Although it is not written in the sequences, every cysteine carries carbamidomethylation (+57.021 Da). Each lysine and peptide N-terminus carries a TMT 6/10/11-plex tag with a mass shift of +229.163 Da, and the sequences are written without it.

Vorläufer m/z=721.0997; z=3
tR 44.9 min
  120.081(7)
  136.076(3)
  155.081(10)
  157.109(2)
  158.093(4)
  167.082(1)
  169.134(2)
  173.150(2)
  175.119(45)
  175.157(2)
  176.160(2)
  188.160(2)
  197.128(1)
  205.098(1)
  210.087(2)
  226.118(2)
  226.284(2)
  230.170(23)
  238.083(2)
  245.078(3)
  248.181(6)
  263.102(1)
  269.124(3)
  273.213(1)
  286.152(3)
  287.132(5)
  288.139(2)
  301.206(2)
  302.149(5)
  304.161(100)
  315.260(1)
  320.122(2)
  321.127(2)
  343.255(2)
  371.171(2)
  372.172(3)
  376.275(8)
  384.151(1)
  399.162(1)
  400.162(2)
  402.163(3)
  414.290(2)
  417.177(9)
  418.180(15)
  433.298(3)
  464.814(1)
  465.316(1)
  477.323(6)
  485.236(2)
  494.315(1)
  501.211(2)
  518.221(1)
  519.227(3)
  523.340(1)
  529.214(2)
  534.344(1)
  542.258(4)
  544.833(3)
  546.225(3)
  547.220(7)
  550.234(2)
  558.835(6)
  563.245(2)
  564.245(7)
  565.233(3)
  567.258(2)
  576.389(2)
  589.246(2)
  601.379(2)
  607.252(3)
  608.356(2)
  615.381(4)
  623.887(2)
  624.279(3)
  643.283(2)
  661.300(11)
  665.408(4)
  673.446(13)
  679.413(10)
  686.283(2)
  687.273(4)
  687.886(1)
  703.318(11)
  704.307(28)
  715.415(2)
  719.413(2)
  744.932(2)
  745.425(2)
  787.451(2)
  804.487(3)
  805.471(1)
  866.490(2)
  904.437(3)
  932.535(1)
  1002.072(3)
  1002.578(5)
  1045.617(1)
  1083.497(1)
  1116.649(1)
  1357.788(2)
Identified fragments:
376.275 y1 +K
477.323 y2 +T
576.389 y3 +V
673.446 y4 +P
804.487 y5 +M
932.535 y6 +Q
1045.617 y7 +L
301.206 b1 +A
414.290 b2 +L
494.315 b5++ +SKE
1116.649 b6 +E
558.835 b6++
615.381 b7++ +L
1357.788 b8 +Q
679.413 b8++
744.932 b9++ +M
787.451 y5-NH3
273.213 a1
715.415 p-NH3+++
230.170 whole tag
Call: ALSKEELQMPVTK
Estimated confidence: 0.90
Modified residues: only the fixed ones; Molecular formula: C88[13C]12H172N19[15N]3O27S; Monoisotopic mass: 2160.2797 Da; Precursor error: -1.1 ppm; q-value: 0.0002; From protein: Katanin p60 ATPase-containing subunit A-like 1 (KATNAL1, Q9BW62); Position in protein: 446-458; Protein's organism: Homo sapiens; Observed mass: 2160.277 Da; Order not fixed by the main ion series: S3-E5

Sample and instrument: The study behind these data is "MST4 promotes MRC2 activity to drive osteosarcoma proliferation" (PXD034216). The specimen is from Homo sapiens. Digestion protease: trypsin. How were the spectra acquired? On Orbitrap Fusion, using HCD.